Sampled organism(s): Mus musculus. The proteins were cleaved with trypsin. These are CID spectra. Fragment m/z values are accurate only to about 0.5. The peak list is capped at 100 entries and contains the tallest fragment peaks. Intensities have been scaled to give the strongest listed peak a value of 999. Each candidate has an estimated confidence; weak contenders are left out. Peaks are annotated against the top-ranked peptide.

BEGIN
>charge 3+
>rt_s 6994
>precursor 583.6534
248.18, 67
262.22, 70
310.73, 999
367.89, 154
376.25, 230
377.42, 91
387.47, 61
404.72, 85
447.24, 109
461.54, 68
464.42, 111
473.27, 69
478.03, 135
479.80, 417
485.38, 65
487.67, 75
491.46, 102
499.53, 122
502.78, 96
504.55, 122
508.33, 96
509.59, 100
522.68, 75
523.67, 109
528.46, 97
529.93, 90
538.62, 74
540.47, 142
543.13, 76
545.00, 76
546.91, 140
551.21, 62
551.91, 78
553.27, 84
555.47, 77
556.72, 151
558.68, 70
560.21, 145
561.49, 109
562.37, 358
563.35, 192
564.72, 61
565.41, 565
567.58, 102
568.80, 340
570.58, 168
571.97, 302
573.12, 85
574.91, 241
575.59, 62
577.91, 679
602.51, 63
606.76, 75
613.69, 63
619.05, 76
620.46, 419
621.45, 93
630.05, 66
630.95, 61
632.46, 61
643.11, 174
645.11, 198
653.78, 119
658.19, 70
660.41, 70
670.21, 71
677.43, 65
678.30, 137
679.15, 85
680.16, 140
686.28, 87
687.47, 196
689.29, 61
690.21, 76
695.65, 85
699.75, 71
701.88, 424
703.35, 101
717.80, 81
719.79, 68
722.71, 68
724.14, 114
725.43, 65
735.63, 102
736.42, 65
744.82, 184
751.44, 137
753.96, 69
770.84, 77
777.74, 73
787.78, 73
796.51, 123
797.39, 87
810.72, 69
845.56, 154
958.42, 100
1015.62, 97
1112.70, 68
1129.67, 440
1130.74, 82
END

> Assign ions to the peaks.
376.25: y1 | 262.22: y2^2 | 620.46: y3 | 310.73: y3^2 | 367.89: y4^2 | 570.58: b3 | 845.56: b5 | 479.80: b6^2 | 1015.62: b7 | 508.33: b7^2 | 1129.67: b8 | 565.41: b8^2 | 602.51: y3-H2O | 499.53: b7-H2O^2 | 687.47: b10^2 or y10-H2O^2 | 577.91: parent-H2O^3 | 621.45: y3 iso1 | 1130.74: b8 iso1

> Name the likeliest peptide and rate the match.
[TMT6plex]-QLVC[Carbamidomethyl]DLGNPM[Oxidation]K[TMT6plex]
Estimated confidence: 99%

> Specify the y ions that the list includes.
y1, y2, y3 and y4.

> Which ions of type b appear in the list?
b3, b5, b6, b7 and b8.

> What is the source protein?
Integrin alpha-5 (Itga5, P11688), residues 731 to 741.

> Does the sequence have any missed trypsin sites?
None.